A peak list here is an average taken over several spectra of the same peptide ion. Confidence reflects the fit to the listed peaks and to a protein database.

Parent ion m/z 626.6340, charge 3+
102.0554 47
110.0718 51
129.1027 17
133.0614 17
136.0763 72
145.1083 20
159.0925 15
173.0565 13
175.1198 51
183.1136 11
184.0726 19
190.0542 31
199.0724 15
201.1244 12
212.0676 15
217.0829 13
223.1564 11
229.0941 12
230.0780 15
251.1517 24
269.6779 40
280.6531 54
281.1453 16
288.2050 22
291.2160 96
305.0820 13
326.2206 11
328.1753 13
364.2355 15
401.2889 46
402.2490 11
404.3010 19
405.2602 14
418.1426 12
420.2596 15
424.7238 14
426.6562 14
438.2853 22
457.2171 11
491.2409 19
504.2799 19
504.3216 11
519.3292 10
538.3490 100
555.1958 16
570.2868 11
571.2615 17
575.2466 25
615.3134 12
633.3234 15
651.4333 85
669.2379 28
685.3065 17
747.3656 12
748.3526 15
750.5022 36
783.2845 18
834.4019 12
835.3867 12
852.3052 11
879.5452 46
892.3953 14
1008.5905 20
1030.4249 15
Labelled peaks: y1 (175.1198), y2 (288.2050), y3 (401.2889), y4 (538.3490), y4^2 (269.6779), y5 (651.4333), y5^2 (326.2206), y6 (750.5022), y7 (879.5452), y8 (1008.5905), b3 (555.1958), b4 (669.2379), b5 (783.2845), b2-98 (328.1753), b3-98 (457.2171), b4-98 (571.2615), b5-98 (685.3065), b6-18 (852.3052), b8-98 (1030.4249), SE-18 internal (199.0724), SE internal (217.0829), IH-28 internal (223.1564), NN internal (229.0941), IH internal (251.1517), IHL internal (364.2355), immonium E (102.0554), immonium H (110.0718), intact tag (145.1083)
First choice: [iTRAQ4plex]-S[Phospho]NENNSEEVIHLLR
P(correct): 0.99
PTMs: an iTRAQ 4-plex tag on the N-terminus and phosphorylation on S1
Elemental formula: C72[13C]3H125N23[15N]O30P
Calculated monoisotopic mass: 1876.8802 Da
Matched intensity: 53%
Cleavages seen: 11 of 13

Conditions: Sample species: Plasmodium falciparum. Fragmentation | HCD.